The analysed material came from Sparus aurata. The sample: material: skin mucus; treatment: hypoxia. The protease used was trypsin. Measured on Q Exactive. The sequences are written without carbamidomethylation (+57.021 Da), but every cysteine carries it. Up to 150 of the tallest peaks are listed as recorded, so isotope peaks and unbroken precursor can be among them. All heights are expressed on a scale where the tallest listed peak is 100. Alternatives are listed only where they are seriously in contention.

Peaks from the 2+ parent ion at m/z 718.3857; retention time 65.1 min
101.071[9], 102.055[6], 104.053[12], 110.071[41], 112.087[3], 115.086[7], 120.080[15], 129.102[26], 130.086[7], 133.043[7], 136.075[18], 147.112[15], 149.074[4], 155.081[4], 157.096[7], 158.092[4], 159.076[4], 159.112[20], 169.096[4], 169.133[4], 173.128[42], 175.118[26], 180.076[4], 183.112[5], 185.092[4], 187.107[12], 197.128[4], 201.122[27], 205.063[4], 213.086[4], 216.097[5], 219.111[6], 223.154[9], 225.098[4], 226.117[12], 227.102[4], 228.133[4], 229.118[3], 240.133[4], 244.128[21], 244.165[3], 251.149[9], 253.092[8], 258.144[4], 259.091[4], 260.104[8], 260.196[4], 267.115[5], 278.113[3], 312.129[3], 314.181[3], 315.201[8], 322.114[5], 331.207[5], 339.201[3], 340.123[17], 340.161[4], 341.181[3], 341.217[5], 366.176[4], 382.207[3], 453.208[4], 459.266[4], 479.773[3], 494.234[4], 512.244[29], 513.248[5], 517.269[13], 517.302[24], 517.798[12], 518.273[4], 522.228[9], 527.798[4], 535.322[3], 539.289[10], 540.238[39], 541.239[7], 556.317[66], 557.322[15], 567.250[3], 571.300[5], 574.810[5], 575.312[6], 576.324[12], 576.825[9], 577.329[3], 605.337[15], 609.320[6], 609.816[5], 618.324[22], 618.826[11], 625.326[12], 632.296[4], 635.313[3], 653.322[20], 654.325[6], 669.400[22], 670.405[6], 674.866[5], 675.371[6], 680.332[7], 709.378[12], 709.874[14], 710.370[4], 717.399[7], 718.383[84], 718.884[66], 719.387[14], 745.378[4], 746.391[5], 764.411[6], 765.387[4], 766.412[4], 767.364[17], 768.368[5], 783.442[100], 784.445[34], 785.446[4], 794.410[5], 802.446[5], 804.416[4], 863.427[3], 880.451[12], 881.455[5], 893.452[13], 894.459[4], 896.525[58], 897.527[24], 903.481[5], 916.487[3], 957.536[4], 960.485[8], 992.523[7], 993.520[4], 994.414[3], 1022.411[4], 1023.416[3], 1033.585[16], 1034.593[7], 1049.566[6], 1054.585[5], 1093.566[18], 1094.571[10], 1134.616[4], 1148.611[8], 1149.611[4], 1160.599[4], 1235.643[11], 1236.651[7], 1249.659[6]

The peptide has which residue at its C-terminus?
Arginine, symbol R.

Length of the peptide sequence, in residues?
13 residues long.

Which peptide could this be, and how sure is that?
- SLSDHINLPQGVR (confidence 99%)

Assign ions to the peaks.
y7 (783.442), precursor 2+ (718.383), y5 (556.317), precursor 2+ M+1 (718.884), y8 (896.525), a2 (173.128), imm(H) (110.071), b5 (540.238), y7 M+1 (784.445), a5 (512.244), b2 (201.122), y1 (175.118), int GV-CO (129.102), y8 M+1 (897.527), y6 (669.400), y11 2+ (618.324), b6 (653.322), int SDH (340.123), b7 (767.364), y9 (1033.585), y5 M+1 (557.322), precursor 2+ M+2 (719.387), precursor-NH3 2+ (709.874), b8 (880.451), a6 (625.326), precursor-H2O 2+ (709.378), int PQ (226.117), y11 2+ M+1 (618.826), y11 (1235.643), y5-NH3 (539.289), b5-H2O (522.228), imm(Q) (101.071), int HI (251.149), int HI-CO (223.154), y10 (1148.611), int DH (253.092), b5 M+1 (541.239), y9 M+1 (1034.593), y11 M+1 (1236.651), int GV (157.096), y12 2+ M+1 (675.371), b6 M+1 (654.325), y10 2+ M+1 (575.312), y6 M+1 (670.405), y11-H2O 2+ (609.320), b8 M+1 (881.455), y10 2+ (574.810), b7 M+1 (768.368), y3 (331.207), int INL (341.217), int SDH-H2O (322.114), b2-H2O (183.112), a5 M+1 (513.248), y12 2+ (674.866), int DHI (366.176), int LSDH (453.208), int DH-CO (225.098), y1-NH3 (158.092), int IN (228.133), y7 M+2 (785.446), y7-NH3 (766.412), precursor-NH3 2+ M+1 (710.370), y4 (459.266), y10 M+1 (1149.611), b6-H2O (635.313), imm(R-NH3) (112.087), int PQGV (382.207), y3-NH3 (314.181), int LPQ (339.201), b8-NH3 (863.427)

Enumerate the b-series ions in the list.
b2, b5, b6, b7 and b8.

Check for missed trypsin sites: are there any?
Missed sites: 0.

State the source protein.
Doublecortin domain-containing protein (dcx, A0A671YP67), residues 165 to 177.

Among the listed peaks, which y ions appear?
y1, y3, y4, y5, y6, y7, y8, y9, y10, y11 and y12.